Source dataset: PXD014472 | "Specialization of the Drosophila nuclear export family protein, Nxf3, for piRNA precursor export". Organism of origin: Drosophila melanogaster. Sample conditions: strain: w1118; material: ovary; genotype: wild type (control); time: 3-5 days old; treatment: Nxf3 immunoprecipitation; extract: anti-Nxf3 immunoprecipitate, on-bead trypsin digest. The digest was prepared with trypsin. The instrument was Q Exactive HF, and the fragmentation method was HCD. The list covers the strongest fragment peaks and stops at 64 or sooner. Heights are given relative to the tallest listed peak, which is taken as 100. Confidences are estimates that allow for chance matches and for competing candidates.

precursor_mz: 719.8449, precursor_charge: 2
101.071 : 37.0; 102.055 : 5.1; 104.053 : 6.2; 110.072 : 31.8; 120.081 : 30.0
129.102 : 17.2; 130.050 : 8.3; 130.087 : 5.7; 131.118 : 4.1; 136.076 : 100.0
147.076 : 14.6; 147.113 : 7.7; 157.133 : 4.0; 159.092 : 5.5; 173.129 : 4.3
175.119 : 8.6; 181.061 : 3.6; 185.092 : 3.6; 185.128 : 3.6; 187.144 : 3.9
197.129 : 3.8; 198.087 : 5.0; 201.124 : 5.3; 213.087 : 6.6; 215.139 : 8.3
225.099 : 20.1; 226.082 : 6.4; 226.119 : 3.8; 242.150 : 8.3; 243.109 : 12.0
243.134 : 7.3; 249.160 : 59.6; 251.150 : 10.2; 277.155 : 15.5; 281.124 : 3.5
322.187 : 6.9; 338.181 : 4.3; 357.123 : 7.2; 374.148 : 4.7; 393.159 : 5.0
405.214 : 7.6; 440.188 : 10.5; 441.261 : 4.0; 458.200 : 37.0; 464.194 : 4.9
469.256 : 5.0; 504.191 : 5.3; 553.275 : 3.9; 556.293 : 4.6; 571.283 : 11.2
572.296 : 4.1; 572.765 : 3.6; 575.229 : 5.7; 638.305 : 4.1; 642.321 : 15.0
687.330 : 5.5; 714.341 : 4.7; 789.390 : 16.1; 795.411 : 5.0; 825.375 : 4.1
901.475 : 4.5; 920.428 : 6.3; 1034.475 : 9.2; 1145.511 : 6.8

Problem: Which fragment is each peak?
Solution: 147.08 (y1) | 458.20 (y4) | 571.28 (y5) | 642.32 (y6) | 789.39 (y7) | 920.43 (y8) | 1034.48 (y9) | 638.31 (y11²⁺) | 277.16 (b2) | 405.21 (b3) | 130.05 (y1-NH3) | 440.19 (y4-H2O) | 553.28 (y5-H2O) | 1145.51 (y10-NH3) | 572.77 (y10-H2O²⁺) | 249.16 (a2) | 157.13 (internal AL-CO) | 185.13 (internal AL) | 225.10 (internal HS) | 242.15 (internal LQ) | 243.11 (internal QN) | 251.15 (internal LH) | 322.19 (internal ALH) | 338.18 (internal LHS) | 374.15 (internal QNM) | 393.16 (internal NMF) | 464.19 (internal NMFA) | 469.26 (internal FALH) | 101.07 (imm(Q)) | 104.05 (imm(M)) | 110.07 (imm(H)) | 120.08 (imm(F)) | 136.08 (imm(Y))

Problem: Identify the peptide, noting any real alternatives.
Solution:
#1 YLQNMFALHSSQ: very strong, 99%

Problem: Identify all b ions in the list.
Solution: b2 and b3.